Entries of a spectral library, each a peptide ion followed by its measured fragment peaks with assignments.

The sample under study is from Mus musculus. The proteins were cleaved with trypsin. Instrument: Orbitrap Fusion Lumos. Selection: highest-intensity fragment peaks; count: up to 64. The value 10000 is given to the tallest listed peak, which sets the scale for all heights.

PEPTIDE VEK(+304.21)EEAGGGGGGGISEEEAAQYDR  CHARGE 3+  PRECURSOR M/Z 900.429
143.117   440, 158.092   453 (y1-NH3), 175.118   4180 (y1), 194.647   452, 200.103   462 (int. AQ)
201.087   412 (int. EA), 201.123   1101 (a2), 217.081   828 (int. SE), 229.093   702 (int. GGGG), 229.118   998 (b2)
230.170   1242, 241.081   845 (int. EE-H2O), 241.092   679, 255.108   476, 259.092   759 (int. EE)
286.114   710, 290.145   545 (y2), 305.214   1832 (whole tag), 312.118   723, 314.181   512
325.125   643, 331.212   412 (b3++), 343.135   452, 354.140   410, 382.146   833
388.287   3269, 405.314   469, 453.208   946 (y3), 544.341   735 (int. EK(+304.21)-H2O), 562.351   2717 (int. EK(+304.21))
564.241   445 (y4-NH3), 581.267   1509 (y4), 590.346   1254, 652.303   1853 (y5), 661.419   1295 (b3)
673.383   783 (int. EK(+304.21)E-H2O), 691.394   2126 (int. EK(+304.21)E), 719.387   536, 723.341   3997 (y6), 762.428   412 (int. K(+304.21)EEA)
790.461   897 (b4), 820.435   860 (int. EK(+304.21)EE), 852.382   2527 (y7), 891.511   412 (a5), 919.503   2025 (b5)
981.424   3196 (y8), 990.539   1329 (b6), 1041.186   408, 1047.558   629 (b7), 1092.459   426 (y9-H2O)
1104.586   605 (b8), 1110.466   1960 (y9), 1179.484   1004 (y10-H2O), 1197.498   10000 (y10), 1310.582   978 (y11)
1367.598   1213 (y12), 1371.680   872 (b13-H2O), 1424.625   1030 (y13), 1481.646   1044 (y14), 1538.670   908 (y15)
1595.689   981 (y16), 1645.738   413, 1652.703   709 (y17), 1709.735   1758 (y18)
ID confidence: secure, 99%